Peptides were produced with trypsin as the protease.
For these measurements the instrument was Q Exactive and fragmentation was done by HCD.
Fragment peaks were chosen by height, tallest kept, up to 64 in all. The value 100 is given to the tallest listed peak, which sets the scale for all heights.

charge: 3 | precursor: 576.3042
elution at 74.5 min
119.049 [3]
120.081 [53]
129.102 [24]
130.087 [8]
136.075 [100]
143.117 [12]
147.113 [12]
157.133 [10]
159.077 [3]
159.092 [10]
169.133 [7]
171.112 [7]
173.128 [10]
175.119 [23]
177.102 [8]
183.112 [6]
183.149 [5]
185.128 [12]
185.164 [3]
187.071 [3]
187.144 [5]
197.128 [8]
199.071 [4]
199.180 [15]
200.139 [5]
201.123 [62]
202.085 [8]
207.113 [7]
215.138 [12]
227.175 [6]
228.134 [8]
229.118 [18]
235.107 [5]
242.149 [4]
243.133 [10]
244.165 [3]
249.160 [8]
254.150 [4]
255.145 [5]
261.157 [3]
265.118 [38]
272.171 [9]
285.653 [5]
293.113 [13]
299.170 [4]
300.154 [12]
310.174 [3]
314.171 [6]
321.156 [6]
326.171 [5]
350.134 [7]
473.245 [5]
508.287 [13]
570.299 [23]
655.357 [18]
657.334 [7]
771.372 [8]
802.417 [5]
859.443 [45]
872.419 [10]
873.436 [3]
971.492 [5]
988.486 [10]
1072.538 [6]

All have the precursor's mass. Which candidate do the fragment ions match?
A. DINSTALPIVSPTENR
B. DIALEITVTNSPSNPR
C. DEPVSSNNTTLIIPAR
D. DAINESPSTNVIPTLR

The answer is DIALEITVTNSPSNPR, option B. For the b and y ions, the match counts are 3 for A, 12 for B, 1 for C and 3 for D.

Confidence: 99%
Identified fragments: 175.12: y1, 201.12: a2, 229.12: b2, 255.15: y2-NH3, 272.17: y2, 285.65: y5++, 300.15: b3, 314.17: internal ALE, 473.25: y4, 570.30: y5, 657.33: y6, 771.37: y7, 872.42: y8, 971.49: y9, 1072.54: y10